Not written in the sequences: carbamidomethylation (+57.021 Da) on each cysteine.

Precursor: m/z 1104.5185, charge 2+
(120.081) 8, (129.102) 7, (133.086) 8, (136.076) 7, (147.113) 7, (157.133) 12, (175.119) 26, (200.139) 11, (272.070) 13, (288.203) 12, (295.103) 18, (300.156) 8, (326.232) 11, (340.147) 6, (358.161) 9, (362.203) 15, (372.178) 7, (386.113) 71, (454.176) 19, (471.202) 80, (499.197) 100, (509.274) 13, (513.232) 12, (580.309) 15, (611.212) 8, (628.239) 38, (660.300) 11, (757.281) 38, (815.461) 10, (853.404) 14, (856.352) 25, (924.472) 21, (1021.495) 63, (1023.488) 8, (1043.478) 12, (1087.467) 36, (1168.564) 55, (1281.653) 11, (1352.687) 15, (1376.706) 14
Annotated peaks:
- 499.197: b4
- 471.202: a4
- 386.113: b3
- 1021.495: y10
- 1168.564: y11
- 628.239: b5
- 757.281: b6
- 856.352: b7
- 1352.687: y13
- 580.309: y5
- 362.203: y3
- 853.404: y8
- 509.274: y4
- 272.070: b2
- 513.232: int PAGSEA
- 1281.653: y12
- 358.161: int EEV
- 611.212: b5-NH3
- 120.081: immonium F
- 300.156: int EVA
- 372.178: int IEE
- 129.102: y1-H2O
- 147.113: y1
Candidate peptides:
  [Gln->pyro-Glu]-QCNIEEVAIFPAGSEAFSQK - very strong, 99%
Formula: C97H146N24O33S; Calculated mass: 2207.0205 Da; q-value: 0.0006; From protein: hydroxymethylglutaryl-CoA lyase (LOC118274250, A0A9R0DC11); Taxon: Spodoptera frugiperda; Order not shown by the fragments: Q1-C2, P11-A12, G13-E15, S18-Q19

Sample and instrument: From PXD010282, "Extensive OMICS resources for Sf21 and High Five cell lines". The study's record names Spodoptera frugiperda and Trichoplusia ni. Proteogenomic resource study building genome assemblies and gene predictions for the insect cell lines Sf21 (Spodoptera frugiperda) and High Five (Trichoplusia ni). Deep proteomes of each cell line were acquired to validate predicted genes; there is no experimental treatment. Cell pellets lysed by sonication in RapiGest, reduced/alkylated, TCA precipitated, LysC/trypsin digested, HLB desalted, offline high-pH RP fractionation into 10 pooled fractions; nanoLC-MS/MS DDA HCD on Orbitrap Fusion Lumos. Sample conditions: strain: Sf21; material: cells; extract: tryptic peptides, high pH reversed-phase prefractionated; method: MaxQuant Andromeda peak list, HCD FTMS. Digestion was done with trypsin. These are deconvoluted peaks, so an ion of higher charge, the precursor included, can appear at its 1+ m/z.